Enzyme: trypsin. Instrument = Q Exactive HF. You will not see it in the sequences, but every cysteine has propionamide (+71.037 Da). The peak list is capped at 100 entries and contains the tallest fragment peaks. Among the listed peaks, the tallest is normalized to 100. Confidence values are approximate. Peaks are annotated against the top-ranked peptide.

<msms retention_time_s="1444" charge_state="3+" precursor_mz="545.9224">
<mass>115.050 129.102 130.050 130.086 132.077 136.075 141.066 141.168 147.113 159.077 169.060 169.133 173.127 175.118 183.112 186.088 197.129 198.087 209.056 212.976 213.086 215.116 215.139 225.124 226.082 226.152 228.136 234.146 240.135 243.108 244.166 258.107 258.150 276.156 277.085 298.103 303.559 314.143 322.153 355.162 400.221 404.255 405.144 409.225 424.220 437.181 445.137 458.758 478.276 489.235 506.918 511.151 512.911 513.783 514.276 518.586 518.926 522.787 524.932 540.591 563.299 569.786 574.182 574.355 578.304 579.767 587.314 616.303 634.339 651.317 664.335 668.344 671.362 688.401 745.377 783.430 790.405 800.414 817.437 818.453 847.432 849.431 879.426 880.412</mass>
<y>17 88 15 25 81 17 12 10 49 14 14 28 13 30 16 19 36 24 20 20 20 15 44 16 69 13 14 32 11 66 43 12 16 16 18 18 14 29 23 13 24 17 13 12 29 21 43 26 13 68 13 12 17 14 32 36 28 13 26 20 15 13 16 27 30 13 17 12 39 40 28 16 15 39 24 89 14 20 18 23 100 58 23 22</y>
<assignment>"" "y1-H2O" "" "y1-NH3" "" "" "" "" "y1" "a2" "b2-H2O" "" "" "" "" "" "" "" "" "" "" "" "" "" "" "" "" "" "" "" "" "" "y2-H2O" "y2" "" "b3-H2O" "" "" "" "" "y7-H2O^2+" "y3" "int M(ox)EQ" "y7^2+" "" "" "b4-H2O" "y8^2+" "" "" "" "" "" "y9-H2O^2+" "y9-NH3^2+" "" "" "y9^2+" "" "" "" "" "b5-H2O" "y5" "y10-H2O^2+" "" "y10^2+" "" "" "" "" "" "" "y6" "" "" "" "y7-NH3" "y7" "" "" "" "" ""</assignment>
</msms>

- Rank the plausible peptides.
  EGEM(ox)EQVENGLKEK
Probability: 99%

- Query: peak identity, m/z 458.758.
  The peak at m/z 458.758 belongs to y8^2+, i.e. the last 8 residues (VENGLKEK), charge 2+.